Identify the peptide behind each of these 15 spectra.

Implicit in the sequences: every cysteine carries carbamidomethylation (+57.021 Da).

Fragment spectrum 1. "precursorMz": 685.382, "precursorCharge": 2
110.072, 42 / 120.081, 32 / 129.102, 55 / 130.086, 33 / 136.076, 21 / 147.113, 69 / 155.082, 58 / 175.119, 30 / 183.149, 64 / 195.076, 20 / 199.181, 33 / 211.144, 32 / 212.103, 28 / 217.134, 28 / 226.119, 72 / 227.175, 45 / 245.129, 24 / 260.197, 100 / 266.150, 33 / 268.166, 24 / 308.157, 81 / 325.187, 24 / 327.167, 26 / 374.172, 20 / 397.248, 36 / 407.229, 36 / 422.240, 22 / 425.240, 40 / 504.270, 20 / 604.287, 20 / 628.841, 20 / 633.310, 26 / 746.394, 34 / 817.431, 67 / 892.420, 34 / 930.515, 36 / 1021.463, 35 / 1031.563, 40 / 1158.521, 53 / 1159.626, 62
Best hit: LPGATLALEEDLK
Confidence in the match: 0.99
Chemical formula: C61H104N14O21 | Monoisotopic mass: 1368.7500 Da
Annotation:
- 260.197: y2
- 226.119: internal-PGA
- 147.113: y1
- 817.431: y7
- 183.149: a2
- 1159.626: y11
- 155.082: internal-PG
- 129.102: y1-H2O
- 1031.563: y9
- 930.515: y8
- 746.394: y6
- 130.086: y1-NH3
- 211.144: b2
- 327.167: internal-PGAT
- 633.310: y5
- 268.166: b3
- 422.240: b5-H2O
- 504.270: y4
- 628.841: y12++

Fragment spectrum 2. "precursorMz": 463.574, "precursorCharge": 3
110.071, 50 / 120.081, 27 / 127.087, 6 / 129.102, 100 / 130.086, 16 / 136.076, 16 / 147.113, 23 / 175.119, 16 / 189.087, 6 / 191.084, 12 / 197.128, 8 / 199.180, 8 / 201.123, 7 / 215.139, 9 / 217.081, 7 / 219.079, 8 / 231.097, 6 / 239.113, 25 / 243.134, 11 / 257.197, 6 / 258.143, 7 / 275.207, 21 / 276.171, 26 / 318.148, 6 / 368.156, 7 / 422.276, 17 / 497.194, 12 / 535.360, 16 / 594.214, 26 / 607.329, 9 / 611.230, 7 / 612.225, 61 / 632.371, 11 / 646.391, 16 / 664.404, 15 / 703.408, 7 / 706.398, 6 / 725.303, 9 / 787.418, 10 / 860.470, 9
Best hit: HTEEDIELFKK
Confidence in the match: 0.99
Chemical formula: C62H97N15O21 | Monoisotopic mass: 1387.6983 Da
Annotation:
- 129.102: y1-H2O
- 612.225: b5
- 110.071: imm H
- 120.081: imm F
- 276.171: internal-FK
- 594.214: b5-H2O
- 239.113: b2
- 147.113: y1
- 275.207: y2
- 422.276: y3
- 535.360: y4
- 130.086: y1-NH3
- 646.391: y5-H2O
- 664.404: y5
- 497.194: b4
- 243.134: internal-IE
- 725.303: b6
- 215.139: internal-IE-CO
- 368.156: b3
- 231.097: internal-TE
- 257.197: y2-H2O

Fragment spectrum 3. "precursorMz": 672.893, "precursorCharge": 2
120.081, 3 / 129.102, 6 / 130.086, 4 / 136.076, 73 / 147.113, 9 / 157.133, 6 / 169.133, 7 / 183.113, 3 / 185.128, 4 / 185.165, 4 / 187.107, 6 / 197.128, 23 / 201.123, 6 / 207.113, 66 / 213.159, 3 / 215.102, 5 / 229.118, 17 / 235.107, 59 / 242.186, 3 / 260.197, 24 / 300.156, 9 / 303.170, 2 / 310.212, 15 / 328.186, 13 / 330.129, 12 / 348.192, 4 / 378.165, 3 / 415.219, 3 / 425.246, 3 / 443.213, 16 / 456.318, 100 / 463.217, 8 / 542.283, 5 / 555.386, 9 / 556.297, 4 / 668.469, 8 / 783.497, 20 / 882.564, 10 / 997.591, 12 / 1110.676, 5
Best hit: YALDVDLVPVIK
Confidence in the match: 0.99
Chemical formula: C64H105N13O18 | Monoisotopic mass: 1343.7701 Da
Annotation:
- 456.318: y4
- 136.076: imm Y
- 207.113: a2
- 235.107: b2
- 260.197: y2
- 197.128: internal-VP
- 783.497: y7
- 229.118: internal-LD
- 443.213: internal-LDVD
- 310.212: internal-LVP
- 328.186: internal-LDV
- 330.129: internal-DVD
- 997.591: y9
- 882.564: y8
- 555.386: y5
- 300.156: internal-ALD
- 147.113: y1
- 668.469: y6
- 463.217: b4
- 169.133: internal-VP-CO
- 201.123: internal-LD-CO
- 157.133: internal-AL-CO
- 129.102: y1-H2O
- 187.107: internal-DV-CO
- 1110.676: y10
- 215.102: internal-DV
- 130.086: y1-NH3
- 185.128: internal-AL
- 185.165: internal-LV-CO
- 348.192: b3
- 242.186: y2-H2O
- 213.159: internal-LV

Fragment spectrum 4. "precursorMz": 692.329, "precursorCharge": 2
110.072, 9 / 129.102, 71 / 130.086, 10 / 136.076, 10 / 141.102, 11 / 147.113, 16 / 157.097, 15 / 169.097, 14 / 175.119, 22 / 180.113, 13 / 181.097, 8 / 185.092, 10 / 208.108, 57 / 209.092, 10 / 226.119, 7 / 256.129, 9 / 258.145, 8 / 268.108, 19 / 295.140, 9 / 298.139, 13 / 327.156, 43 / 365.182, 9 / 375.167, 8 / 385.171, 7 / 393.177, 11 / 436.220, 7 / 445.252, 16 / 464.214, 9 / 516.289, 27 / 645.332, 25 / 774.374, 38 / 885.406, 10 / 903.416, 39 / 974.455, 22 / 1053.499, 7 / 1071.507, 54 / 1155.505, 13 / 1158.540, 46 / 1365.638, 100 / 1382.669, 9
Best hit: QPSPAEEEAGGGVR
Confidence in the match: 0.99
Chemical formula: C56H90N18O23 | Monoisotopic mass: 1382.6426 Da
Annotation:
- 129.102: internal-GV-CO
- 208.108: b2-H2O
- 1071.507: y11
- 1158.540: y12
- 903.416: y9
- 774.374: y8
- 516.289: y6
- 645.332: y7
- 175.119: y1
- 974.455: y10
- 445.252: y5
- 157.097: internal-GV
- 169.097: internal-PA
- 298.139: internal-PAE
- 393.177: b4-NH3
- 141.102: internal-PA-CO
- 885.406: y9-H2O
- 185.092: internal-PS
- 209.092: b2-NH3
- 256.129: internal-SPA
- 295.140: b3-H2O
- 464.214: b5-NH3
- 1053.499: y11-H2O
- 226.119: b2
- 385.171: internal-SPAE

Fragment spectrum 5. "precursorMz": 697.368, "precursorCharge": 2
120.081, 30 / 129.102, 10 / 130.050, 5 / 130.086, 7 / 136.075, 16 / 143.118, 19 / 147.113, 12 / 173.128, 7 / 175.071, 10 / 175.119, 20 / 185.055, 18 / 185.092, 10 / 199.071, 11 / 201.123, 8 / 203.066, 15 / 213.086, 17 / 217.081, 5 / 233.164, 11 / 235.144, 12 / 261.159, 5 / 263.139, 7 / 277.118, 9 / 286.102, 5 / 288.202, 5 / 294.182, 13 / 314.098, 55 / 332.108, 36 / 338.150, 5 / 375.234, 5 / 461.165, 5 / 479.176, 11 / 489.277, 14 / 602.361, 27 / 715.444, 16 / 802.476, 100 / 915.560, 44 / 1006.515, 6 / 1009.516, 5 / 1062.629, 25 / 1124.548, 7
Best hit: DSEFISILNSIR
Confidence in the match: 0.99
Chemical formula: C61H100N16O21 | Monoisotopic mass: 1392.7249 Da
Annotation:
- 802.476: y7
- 314.098: b3-H2O
- 915.560: y8
- 332.108: b3
- 120.081: imm F
- 602.361: y5
- 1062.629: y9
- 175.119: y1
- 185.055: b2-H2O
- 715.444: y6
- 203.066: b2
- 489.277: y4
- 233.164: internal-FI-CO
- 199.071: internal-SE-H2O
- 479.176: b4
- 175.071: a2
- 277.118: internal-EF
- 201.123: internal-IS
- 173.128: internal-IS-CO
- 375.234: y3
- 261.159: internal-FI
- 217.081: internal-SE
- 288.202: y2
- 461.165: b4-H2O

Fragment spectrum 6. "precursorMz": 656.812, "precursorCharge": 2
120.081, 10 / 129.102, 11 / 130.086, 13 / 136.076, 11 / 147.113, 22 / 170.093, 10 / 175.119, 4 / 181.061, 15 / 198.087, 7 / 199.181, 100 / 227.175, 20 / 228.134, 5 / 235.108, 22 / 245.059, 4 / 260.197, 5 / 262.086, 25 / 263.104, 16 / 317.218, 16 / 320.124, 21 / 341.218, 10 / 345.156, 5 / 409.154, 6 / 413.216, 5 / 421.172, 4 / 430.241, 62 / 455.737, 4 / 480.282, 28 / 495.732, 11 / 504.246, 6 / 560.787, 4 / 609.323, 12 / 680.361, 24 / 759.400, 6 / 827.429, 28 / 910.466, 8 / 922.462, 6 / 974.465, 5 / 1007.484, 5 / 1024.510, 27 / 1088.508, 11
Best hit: DFGAYTLDPGTR
Confidence in the match: 0.99
Chemical formula: C58H85N15O20 | Monoisotopic mass: 1311.6095 Da
Annotation:
- 430.241: y4
- 235.108: a2
- 320.124: b3
- 263.104: b2
- 136.076: imm Y
- 120.081: imm F
- 759.400: y7
- 922.462: y8
- 413.216: y4-NH3
- 175.119: y1

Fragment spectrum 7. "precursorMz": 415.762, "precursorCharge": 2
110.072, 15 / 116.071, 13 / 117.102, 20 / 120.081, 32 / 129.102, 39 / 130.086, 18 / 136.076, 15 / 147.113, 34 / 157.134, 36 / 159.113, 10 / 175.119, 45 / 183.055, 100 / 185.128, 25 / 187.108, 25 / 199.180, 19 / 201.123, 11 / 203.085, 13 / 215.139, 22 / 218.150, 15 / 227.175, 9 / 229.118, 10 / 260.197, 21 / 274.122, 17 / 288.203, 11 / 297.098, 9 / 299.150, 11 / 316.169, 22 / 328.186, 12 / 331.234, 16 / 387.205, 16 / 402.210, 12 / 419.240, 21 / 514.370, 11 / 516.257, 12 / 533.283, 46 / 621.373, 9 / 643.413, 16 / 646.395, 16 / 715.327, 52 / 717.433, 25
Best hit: IAAMLLAK
Confidence in the match: 0.99
Chemical formula: C38H71N9O9S | Monoisotopic mass: 829.5095 Da
Annotation:
- 129.102: y1-H2O
- 157.134: a2
- 147.113: y1
- 185.128: b2
- 717.433: y7
- 316.169: internal-AML
- 130.086: y1-NH3
- 274.122: internal-AAM
- 646.395: y6
- 387.205: b4
- 331.234: y3
- 218.150: y2
- 201.123: y2-NH3

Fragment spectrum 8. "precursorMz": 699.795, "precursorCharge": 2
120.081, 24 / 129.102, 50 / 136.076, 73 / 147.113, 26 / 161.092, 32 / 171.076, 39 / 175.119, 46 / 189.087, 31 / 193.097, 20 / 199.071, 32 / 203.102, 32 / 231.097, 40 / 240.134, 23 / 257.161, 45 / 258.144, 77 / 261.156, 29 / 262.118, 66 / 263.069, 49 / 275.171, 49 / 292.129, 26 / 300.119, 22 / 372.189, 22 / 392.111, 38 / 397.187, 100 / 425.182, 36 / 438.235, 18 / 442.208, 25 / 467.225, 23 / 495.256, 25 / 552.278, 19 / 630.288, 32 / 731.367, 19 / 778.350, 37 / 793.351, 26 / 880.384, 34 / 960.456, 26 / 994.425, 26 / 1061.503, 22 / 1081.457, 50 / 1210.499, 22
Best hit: TSESNSYYYER
Confidence in the match: 0.99
Chemical formula: C60H83N15O24 | Monoisotopic mass: 1397.5735 Da
Annotation:
- 136.076: imm Y
- 1081.457: y8
- 175.119: y1
- 171.076: b2-H2O
- 880.384: y6
- 630.288: y4
- 161.092: a2
- 189.087: b2
- 994.425: y7
- 793.351: y5
- 467.225: y3
- 1210.499: y9
- 300.119: b3-H2O

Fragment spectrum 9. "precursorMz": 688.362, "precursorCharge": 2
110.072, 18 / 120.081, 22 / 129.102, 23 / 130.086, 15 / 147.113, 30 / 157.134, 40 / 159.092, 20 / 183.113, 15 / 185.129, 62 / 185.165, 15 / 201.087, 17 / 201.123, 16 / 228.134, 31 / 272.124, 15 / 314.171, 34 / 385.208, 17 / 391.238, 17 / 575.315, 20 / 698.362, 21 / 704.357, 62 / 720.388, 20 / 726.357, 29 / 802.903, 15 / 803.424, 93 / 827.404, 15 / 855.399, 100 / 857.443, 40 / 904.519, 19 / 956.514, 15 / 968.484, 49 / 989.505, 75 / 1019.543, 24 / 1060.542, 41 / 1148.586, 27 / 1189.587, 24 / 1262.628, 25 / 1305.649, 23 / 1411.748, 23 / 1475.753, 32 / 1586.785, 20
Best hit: INEDSEALLMIK
Confidence in the match: 0.99
Chemical formula: C59H102N14O21S | Monoisotopic mass: 1374.7065 Da
Annotation:
- 228.134: b2
- 147.113: y1
- 1148.586: y10
- 1262.628: y11
- 1019.543: y9
- 129.102: y1-H2O
- 904.519: y8
- 391.238: y3
- 130.086: y1-NH3

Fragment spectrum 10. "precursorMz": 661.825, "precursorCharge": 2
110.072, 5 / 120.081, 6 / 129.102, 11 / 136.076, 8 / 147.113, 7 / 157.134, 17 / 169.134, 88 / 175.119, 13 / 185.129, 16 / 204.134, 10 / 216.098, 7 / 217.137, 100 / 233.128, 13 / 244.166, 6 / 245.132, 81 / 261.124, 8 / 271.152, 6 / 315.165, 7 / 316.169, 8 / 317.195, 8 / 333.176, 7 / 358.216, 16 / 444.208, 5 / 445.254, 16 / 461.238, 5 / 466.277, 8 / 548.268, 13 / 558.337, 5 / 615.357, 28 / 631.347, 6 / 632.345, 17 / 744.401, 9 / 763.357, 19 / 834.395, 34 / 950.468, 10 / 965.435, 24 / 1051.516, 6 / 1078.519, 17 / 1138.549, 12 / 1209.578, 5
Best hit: LMLMATNSQEGK
Confidence in the match: 0.99
Chemical formula: C54H95N15O19S2 | Monoisotopic mass: 1321.6370 Da
Annotation:
- 217.137: a2
- 245.132: b2
- 834.395: y8
- 965.435: y9
- 763.357: y7
- 1078.519: y10
- 358.216: b3
- 548.268: y5
- 129.102: y1-H2O
- 204.134: y2
- 316.169: internal-LMA
- 315.165: y3-H2O
- 216.098: internal-TN
- 333.176: y3
- 147.113: y1
- 444.208: y4-NH3
- 461.238: y4

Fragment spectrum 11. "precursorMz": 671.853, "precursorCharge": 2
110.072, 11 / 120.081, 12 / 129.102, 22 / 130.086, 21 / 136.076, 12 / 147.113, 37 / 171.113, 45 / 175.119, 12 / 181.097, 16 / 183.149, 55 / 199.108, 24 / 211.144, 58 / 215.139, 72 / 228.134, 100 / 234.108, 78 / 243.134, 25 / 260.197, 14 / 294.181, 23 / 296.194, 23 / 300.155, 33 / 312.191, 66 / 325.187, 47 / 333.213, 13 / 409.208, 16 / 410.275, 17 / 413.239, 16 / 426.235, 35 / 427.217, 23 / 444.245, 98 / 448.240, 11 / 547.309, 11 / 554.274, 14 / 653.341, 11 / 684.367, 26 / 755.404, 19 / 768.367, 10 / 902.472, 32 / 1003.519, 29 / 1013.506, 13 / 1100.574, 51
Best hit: LEPTFAHVDSVK
Confidence in the match: 0.99
Chemical formula: C61H95N15O19 | Monoisotopic mass: 1341.6929 Da
Annotation:
- 215.139: a2
- 312.191: a3
- 1100.574: y10
- 147.113: y1
- 902.472: y8
- 1003.519: y9
- 684.367: y6
- 243.134: b2
- 129.102: y1-H2O
- 130.086: y1-NH3
- 755.404: y7
- 554.274: internal-PTFAH
- 333.213: y3
- 120.081: imm F
- 547.309: y5
- 110.072: imm H
- 448.240: y4
- 653.341: internal-PTFAHV

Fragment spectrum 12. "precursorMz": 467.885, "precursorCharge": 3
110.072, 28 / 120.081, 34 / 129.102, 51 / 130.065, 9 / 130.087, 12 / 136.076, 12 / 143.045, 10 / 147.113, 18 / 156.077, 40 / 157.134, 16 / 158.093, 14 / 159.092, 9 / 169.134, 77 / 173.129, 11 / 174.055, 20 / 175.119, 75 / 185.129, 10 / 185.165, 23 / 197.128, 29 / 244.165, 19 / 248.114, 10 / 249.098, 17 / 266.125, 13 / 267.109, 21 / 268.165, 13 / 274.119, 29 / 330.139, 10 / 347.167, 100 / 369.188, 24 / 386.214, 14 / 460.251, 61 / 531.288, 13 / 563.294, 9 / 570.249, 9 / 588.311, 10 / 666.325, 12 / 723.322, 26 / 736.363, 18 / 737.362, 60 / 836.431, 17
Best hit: DWKPDDGGALGDR
Confidence in the match: 0.90
Chemical formula: C59H88N18O22 | Monoisotopic mass: 1400.6321 Da
Annotation:
- 347.167: y3
- 175.119: y1
- 460.251: y4
- 274.119: a2
- 158.093: y1-NH3
- 531.288: y5
- 588.311: y6
- 330.139: y3-NH3
- 159.092: imm W

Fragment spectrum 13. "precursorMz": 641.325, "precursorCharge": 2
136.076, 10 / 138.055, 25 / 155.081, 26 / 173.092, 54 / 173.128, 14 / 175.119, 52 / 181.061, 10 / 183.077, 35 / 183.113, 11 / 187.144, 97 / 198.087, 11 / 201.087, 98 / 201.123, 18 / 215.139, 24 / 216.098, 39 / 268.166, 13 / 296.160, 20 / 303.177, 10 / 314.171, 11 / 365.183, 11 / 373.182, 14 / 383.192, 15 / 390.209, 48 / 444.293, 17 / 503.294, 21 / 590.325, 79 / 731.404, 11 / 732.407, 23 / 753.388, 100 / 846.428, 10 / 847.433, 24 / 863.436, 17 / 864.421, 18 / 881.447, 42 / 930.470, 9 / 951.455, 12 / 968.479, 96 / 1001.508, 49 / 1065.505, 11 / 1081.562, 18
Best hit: EALSQYSISQR
Confidence in the match: 0.99
Chemical formula: C54H88N16O20 | Monoisotopic mass: 1280.6361 Da
Annotation:
- 753.388: y6
- 201.087: b2
- 968.479: y8
- 590.325: y5
- 173.092: a2
- 175.119: y1
- 390.209: y3
- 881.447: y7
- 216.098: internal-SQ
- 183.077: b2-H2O
- 503.294: y4
- 296.160: b3-H2O
- 864.421: y7-NH3
- 1081.562: y9
- 201.123: internal-LS
- 863.436: y7-H2O
- 383.192: b4-H2O
- 173.128: internal-LS-CO
- 373.182: y3-NH3
- 951.455: y8-NH3
- 198.087: internal-SQ-H2O
- 314.171: b3
- 183.113: internal-LS-H2O
- 303.177: y2
- 136.076: imm Y

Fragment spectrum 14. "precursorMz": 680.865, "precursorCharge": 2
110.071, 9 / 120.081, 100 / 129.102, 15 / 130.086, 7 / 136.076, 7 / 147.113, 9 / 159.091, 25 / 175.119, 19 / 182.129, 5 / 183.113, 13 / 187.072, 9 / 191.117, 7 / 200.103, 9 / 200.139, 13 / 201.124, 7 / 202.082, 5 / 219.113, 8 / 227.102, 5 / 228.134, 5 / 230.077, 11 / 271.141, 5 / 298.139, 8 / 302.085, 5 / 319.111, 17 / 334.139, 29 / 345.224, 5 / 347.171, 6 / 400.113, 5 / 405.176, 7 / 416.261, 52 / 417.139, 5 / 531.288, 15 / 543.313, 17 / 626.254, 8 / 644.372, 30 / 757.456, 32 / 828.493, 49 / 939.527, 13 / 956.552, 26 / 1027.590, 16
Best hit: ADFAQAILDAGLR
Confidence in the match: 0.99
Chemical formula: C60H97N17O19 | Monoisotopic mass: 1359.7147 Da
Annotation:
- 120.081: imm F
- 416.261: y4
- 828.493: y8
- 757.456: y7
- 644.372: y6
- 334.139: b3
- 956.552: y9
- 175.119: y1
- 1027.590: y10
- 531.288: y5
- 939.527: y9-NH3
- 187.072: b2
- 200.103: internal-AQ
- 219.113: internal-FA
- 405.176: b4
- 191.117: internal-FA-CO
- 347.171: internal-FAQ
- 271.141: internal-AQA
- 345.224: y3

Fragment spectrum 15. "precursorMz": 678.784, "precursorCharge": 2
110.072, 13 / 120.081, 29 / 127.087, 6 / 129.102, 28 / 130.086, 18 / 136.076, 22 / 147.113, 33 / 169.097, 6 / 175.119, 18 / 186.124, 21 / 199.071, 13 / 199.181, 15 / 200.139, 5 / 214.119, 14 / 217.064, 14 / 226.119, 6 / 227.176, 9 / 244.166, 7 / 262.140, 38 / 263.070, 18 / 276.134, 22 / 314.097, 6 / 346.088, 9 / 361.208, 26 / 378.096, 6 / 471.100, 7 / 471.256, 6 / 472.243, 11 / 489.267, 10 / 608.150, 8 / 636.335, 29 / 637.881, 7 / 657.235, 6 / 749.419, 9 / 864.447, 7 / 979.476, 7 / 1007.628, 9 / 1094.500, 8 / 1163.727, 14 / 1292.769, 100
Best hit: M(+15.99)DDDDIFQVDK
Confidence in the match: 0.99
Chemical formula: C56H85N13O24S | Monoisotopic mass: 1355.5551 Da
Annotation:
- 262.140: y2
- 147.113: y1
- 636.335: y5
- 120.081: imm F
- 129.102: y1-H2O
- 361.208: y3
- 276.134: internal-FQ
- 130.086: y1-NH3
- 263.070: b2
- 199.071: b2-CH4SO
- 472.243: y4-NH3
- 489.267: y4
- 346.088: internal-DDD
- 749.419: y6
- 1094.500: y9
- 608.150: b5
- 979.476: y8
- 864.447: y7
- 378.096: b3
- 314.097: b3-CH4SO
- 657.235: b6-CH4SO
- 471.256: y4-H2O

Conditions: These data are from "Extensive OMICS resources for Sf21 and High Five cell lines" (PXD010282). The study covers Spodoptera frugiperda and Trichoplusia ni. Proteins were digested with trypsin. Fragment m/z values are singly charged equivalents where a charge could be assigned, and as recorded otherwise.